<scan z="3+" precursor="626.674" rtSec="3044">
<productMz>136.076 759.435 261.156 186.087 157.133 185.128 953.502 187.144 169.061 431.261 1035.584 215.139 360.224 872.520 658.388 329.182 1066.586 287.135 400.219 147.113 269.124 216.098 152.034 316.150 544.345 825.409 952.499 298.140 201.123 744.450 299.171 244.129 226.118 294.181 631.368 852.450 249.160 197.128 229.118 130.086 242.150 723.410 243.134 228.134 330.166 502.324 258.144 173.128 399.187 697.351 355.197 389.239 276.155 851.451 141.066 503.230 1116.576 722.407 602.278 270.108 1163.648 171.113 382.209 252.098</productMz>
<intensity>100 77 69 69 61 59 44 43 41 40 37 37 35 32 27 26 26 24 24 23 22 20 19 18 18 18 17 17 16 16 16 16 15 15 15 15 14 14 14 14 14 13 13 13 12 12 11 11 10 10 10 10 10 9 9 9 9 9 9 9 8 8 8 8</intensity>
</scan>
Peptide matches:
1) GQTLDSLQYLTNLAVNK 99%
Modified residues: none; Explained intensity: 77%; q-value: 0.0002; From protein: RNA-binding protein KhpB (khpB, C7GCL1); Protein positions: 108-124; Precursor neutral mass: 1877.000 Da
What each peak is:
y1-NH3: 130.086
Imm-Y: 136.076
y1: 147.113
int LA-CO: 157.133
b2-NH3: 169.061
int AV: 171.113
int SL-CO: 173.128
int LA: 185.128
b2: 186.087
int TL-CO: 187.144
int TL-H2O: 197.128
int SL: 201.123
int TL: 215.139
int TN: 216.098
int NL: 228.134
int LD: 229.118
int LQ: 242.150
y2-NH3: 244.129
y2: 261.156
b3-H2O: 269.124
b3-NH3: 270.108
b3: 287.135
int LDS-H2O: 298.140
int NLA: 299.171
int LDS: 316.150
int SLQ: 329.182
int TLD: 330.166
y3: 360.224
b4-H2O: 382.209
b4: 400.219
y4: 431.261
y5: 544.345
b6: 602.278
y6: 658.388
b7-H2O: 697.351
y7: 759.435
b8-H2O: 825.409
y8: 872.520
y9: 1035.584
y10: 1163.648

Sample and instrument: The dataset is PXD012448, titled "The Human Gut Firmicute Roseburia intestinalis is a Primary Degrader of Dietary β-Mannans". organism=Roseburia intestinalis L1-82. Sample conditions: strain: L1-82; genome: PRJNA30005; medium: YCFA with 0.5% acetylated galactoglucomannan; time: mid-exponential phase. Enzyme: trypsin. MS/MS on Q Exactive, fragmentation by HCD.